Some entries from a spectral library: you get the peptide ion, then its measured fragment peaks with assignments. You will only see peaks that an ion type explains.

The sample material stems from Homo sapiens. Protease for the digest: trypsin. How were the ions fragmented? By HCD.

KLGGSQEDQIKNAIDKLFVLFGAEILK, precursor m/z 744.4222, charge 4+
BEGIN PEAKS
120.08; 29.54 "F immonium"
129.10; 100.00 "y1-H2O"
147.11; 13.22 "y1"
219.15; 10.33 "internal FV-CO"
233.16; 10.72 "internal LF-CO"
242.19; 10.66 "b2"
247.14; 7.76 "internal FV"
260.20; 12.27 "y2"
261.16; 9.52 "internal LF"
613.67; 8.97 "b17+++"
630.38; 35.45 "y6"
662.69; 9.67 "b18+++"
685.36; 10.53 "b13++"
733.41; 10.02 "b20+++"
741.90; 13.06 "b14++"
777.45; 64.70 "y7"
799.41; 23.89 "b15++"
815.38; 12.54 "b8"
863.46; 18.35 "b16++"
890.53; 57.47 "y8"
920.00; 11.18 "b17++"
943.44; 15.93 "b9"
989.60; 32.37 "y9"
1056.53; 16.13 "b10"
1136.67; 27.08 "y10"
END PEAKS
How sure: 99%

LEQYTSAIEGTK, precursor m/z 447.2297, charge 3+
BEGIN PEAKS
101.07; 31.32 "Q immonium"
102.06; 19.31 "E immonium"
129.10; 84.86 "y1-H2O"
130.09; 46.26 "y1-NH3"
136.08; 100.00 "Y immonium"
147.11; 62.84 "y1"
157.13; 25.15 "internal AI-CO"
185.13; 11.66 "internal AI"
215.14; 46.22 "a2"
230.15; 13.83 "y2-H2O"
240.10; 21.37 "internal EQ-H2O"
243.13; 41.28 "b2"
248.16; 29.88 "y2"
258.11; 17.08 "internal EQ"
287.17; 11.47 "y3-H2O"
305.18; 60.35 "y3"
371.19; 34.89 "b3"
416.21; 34.64 "y4-H2O"
434.22; 56.10 "y4"
547.31; 41.92 "y5"
618.35; 21.52 "y6"
705.38; 25.66 "y7"
END PEAKS
How sure: 99%

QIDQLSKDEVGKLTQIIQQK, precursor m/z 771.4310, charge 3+
BEGIN PEAKS
101.07; 14.67 "a1"
129.10; 34.20 "y1-H2O"
186.12; 14.43 "internal GK"
214.15; 37.57 "a2"
242.15; 13.19 "b2"
244.09; 10.13 "internal DQ"
258.14; 10.52 "y2-NH3"
275.17; 12.23 "y2"
357.17; 10.99 "b3"
386.20; 10.35 "y3-NH3"
403.23; 9.79 "y3"
468.21; 8.60 "b4-NH3"
516.31; 15.08 "y4"
578.85; 8.78 "y10++"
629.39; 12.69 "y5"
765.43; 50.30 "p-H2O+++"
765.76; 100.00 "p-NH3+++"
857.98; 9.16 "y15++"
858.50; 44.31 "y7"
971.60; 19.52 "y8"
1036.08; 29.56 "y18++"
END PEAKS
How sure: 99%